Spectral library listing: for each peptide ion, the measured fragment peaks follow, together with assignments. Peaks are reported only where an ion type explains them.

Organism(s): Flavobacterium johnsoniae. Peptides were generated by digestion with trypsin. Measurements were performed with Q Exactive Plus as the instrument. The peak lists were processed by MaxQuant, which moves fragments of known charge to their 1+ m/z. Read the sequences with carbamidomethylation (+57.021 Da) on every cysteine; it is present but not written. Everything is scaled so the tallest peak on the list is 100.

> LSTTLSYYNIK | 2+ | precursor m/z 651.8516
[129.1025 34] "y1-18"
[130.0863 16] "y1-17"
[136.0756 53] "Y immonium"
[147.1127 25] "y1"
[173.1285 19] "a2"
[183.1129 8] "b2-18"
[201.1228 22] "b2"
[284.1598 13] "b3-18"
[374.2365 19] "y3"
[385.2066 14] "b4-18"
[403.2216 5] "b4"
[492.2628 6] "y8-18^2"
[537.3081 16] "y4"
[542.7863 3] "y9-18^2"
[700.3621 21] "y5"
[769.3925 15] "y6-18"
[787.3991 100] "y6"
[900.4812 48] "y7"
[1001.5255 32] "y8"
[1102.5786 24] "y9"
[1189.5944 20] "y10"
Assignment confidence: confident

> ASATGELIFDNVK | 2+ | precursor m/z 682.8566
[120.0811 19] "F immonium"
[129.1024 19] "y1-18"
[130.0864 13] "y1-17"
[131.0816 16] "a2"
[141.0658 12] "b2-18"
[145.0975 9] "internal AT-28"
[147.1126 28] "y1"
[159.0766 43] "b2"
[173.0918 13] "internal AT"
[187.0705 4] "internal GE"
[202.0819 4] "internal DN-28"
[212.1030 60] "b3-18"
[230.0767 5] "internal DN"
[230.1146 16] "b3"
[288.1189 12] "internal TGE"
[300.1548 11] "internal GEL"
[313.1504 11] "b4-18"
[331.1609 10] "b4"
[343.1976 6] "y3-17"
[360.2234 20] "y3"
[370.1723 4] "b5-18"
[377.1440 10] "internal FDN"
[401.2024 9] "internal TGEL"
[475.2496 18] "y4"
[499.2138 5] "b6-18"
[594.8178 5] "y11-18^2"
[612.2996 7] "b7-18"
[622.3181 100] "y5"
[735.4036 85] "y6"
[831.4516 4] "y7-17"
[848.4853 85] "y7"
[977.5247 20] "y8"
[1016.5449 7] "y9-18"
[1034.5507 77] "y9"
[1135.6034 41] "y10"
Assignment confidence: confident

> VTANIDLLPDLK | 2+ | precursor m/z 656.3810
[129.1022 9] "y1-18"
[130.0865 3] "y1-17"
[145.0969 6] "internal TA-28"
[147.1124 10] "y1"
[158.0923 1] "internal AN-28"
[173.0921 7] "internal TA"
[173.1284 23] "a2"
[183.1126 29] "b2-18"
[186.0869 11] "internal AN"
[200.1388 5] "internal NI-28"
[201.1231 45] "b2"
[213.0871 5] "internal PD"
[228.1341 4] "internal NI"
[229.1178 26] "internal ID"
[254.1499 16] "b3-18"
[260.1968 28] "y2"
[287.1342 6] "internal TAN"
[299.1712 4] "internal ANI"
[326.1698 7] "internal LPD"
[342.2013 18] "internal IDL"
[343.1605 3] "internal NID"
[358.2065 2] "a4"
[386.2028 11] "b4"
[400.2188 4] "internal TANI"
[414.1962 4] "internal ANID"
[454.2679 11] "y4-18"
[455.2842 2] "internal IDLL"
[456.2460 2] "internal NIDL"
[472.2762 100] "y4"
[499.2831 5] "b5"
[585.3613 16] "y5"
[597.2874 2] "b6-17"
[698.4409 18] "y6"
[796.4511 3] "y7-17"
[813.4695 64] "y7"
[926.5530 16] "y8"
[1023.5649 2] "y9-17"
[1040.6028 23] "y9"
[1111.6356 29] "y10"
[1212.6737 7] "y11"
Assignment confidence: confident

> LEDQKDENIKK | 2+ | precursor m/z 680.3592
[129.1023 24] "y1-18"
[130.0866 4] "y1-17"
[147.1126 7] "y1"
[215.1387 8] "a2"
[243.1334 7] "b2"
[257.1958 1] "y2-18"
[275.2062 7] "y2"
[358.1622 3] "b3"
[388.2932 1] "y3"
[486.2152 3] "b4"
[492.7761 4] "y8-18^2"
[493.2735 5] "y8-17^2"
[501.7833 3] "y8^2"
[631.3736 3] "y5"
[711.3320 1] "b6-18"
[729.3491 3] "b6"
[746.4025 8] "y6"
[874.4973 6] "y7"
[972.4279 6] "b8"
[1002.5517 2] "y8"
[1067.5074 2] "b9-18"
[1068.4851 1] "b9-17"
[1085.5042 8] "b9"
[1117.5867 24] "y9"
[1228.6155 5] "y10-18"
[1246.6312 8] "y10"
[1359.7107 100] "precursor"
Assignment confidence: confident